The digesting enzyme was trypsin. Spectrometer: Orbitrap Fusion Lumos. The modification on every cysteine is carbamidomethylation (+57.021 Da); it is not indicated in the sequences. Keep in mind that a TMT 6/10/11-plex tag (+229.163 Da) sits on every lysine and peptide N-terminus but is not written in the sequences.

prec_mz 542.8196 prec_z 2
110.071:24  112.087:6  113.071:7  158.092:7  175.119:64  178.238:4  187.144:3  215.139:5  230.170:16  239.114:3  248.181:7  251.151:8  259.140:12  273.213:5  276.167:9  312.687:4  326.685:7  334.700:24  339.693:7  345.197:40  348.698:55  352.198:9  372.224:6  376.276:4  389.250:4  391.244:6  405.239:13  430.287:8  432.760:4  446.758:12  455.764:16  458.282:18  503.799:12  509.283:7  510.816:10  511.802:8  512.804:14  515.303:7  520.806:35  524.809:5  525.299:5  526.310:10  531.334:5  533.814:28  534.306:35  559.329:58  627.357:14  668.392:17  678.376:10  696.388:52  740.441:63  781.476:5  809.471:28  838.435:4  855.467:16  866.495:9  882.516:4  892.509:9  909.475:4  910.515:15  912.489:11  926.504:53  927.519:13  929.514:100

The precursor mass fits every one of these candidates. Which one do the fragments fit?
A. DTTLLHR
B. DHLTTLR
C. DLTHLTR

Option C.

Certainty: 0.99
Assigned peaks: {"y(1)": 175.12, "y(6)": 740.44, "b(3)": 559.33, "b(4)^2+": 348.70, "b(4)": 696.39, "b(1)": 345.20, "p-NH3^2+": 534.31, "p-H2O^2+": 533.81, "b(5)": 809.47, "imm(H)": 110.07, "b(2)": 458.28, "a(4)": 668.39, "b(6)^2+": 455.76, "intact tag": 230.17, "b(6)": 910.52, "y(5)": 627.36, "b(5)^2+": 405.24, "y(2)-NH3": 259.14, "b(6)-H2O^2+": 446.76, "b(4)-H2O": 678.38, "y(4)": 526.31, "b(6)-H2O": 892.51, "y(2)": 276.17, "LTH internal": 352.20, "a(2)": 430.29, "HL internal": 251.15, "y(4)-NH3": 509.28, "b(4)-H2O^2+": 339.69, "y(1)-NH3": 158.09, "imm(R-NH3)": 112.09, "y(3)-NH3": 372.22, "a(5)": 781.48, "a(3)": 531.33, "LT internal": 215.14, "y(3)": 389.25, "LT-CO internal": 187.14, "TH internal": 239.11}